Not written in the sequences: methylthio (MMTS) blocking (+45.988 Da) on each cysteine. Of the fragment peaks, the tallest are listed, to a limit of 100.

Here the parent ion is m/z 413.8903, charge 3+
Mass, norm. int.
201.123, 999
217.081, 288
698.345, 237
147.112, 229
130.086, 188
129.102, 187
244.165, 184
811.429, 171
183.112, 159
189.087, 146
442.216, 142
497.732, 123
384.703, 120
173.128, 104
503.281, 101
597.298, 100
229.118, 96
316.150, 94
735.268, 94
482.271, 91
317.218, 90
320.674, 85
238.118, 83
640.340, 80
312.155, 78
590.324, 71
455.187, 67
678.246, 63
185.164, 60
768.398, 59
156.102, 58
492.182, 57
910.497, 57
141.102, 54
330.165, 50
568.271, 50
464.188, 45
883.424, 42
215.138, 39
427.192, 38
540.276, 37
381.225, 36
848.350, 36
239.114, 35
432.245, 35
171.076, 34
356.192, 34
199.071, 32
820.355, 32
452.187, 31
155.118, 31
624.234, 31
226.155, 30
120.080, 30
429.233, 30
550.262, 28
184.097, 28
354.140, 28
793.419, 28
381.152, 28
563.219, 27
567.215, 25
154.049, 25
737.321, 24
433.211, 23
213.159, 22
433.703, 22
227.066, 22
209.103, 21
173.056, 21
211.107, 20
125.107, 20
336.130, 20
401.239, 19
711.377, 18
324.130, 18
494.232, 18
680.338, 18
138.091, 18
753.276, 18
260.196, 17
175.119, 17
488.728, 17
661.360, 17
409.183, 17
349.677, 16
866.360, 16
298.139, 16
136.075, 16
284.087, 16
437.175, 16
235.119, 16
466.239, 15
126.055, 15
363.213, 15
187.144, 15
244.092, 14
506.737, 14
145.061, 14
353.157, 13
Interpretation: LSEVLTDTHPK
Certainty: secure, 99%
Mods: none | Chemical formula: C54H90N14O19 | Monoisotopic mass: 1238.6507 Da | Precursor error: -1.3 ppm | Backbone bonds with an ion: 9 of 10 | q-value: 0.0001 | Neutral mass: 1238.649 Da
Fragment ions: 129.102 y1-H2O, 130.086 y1-NH3, 147.112 y1, 173.128 a2, 183.112 b2-H2O, 185.164 int(VL-CO), 187.144 int(LT-CO), 189.087 int(SE-CO), 199.071 int(SE-H2O), 201.123 b2, 211.107 int(EV-H2O), 213.159 int(VL), 215.138 int(LT), 217.081 int(SE), 226.155 y2-H2O, 229.118 int(EV), 235.119 int(HP), 239.114 int(TH), 244.165 y2, 298.139 int(SEV-H2O), 312.155 b3-H2O, 316.150 int(SEV), 330.165 b3, 336.130 int(DTH-H2O), 349.677 y6^2, 354.140 int(DTH), 363.213 y3-H2O, 381.225 y3, 401.239 a4, 429.233 b4, 455.187 int(TDTH), 482.271 y4, 597.298 y5, 680.338 y6-H2O, 698.345 y6, 793.419 y7-H2O, 811.429 y7, 910.497 y8

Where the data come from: The sample was prepared from Marchantia polymorpha. Digestion: trypsin. Spectra from Orbitrap Exploris 480, fragmentation method HCD.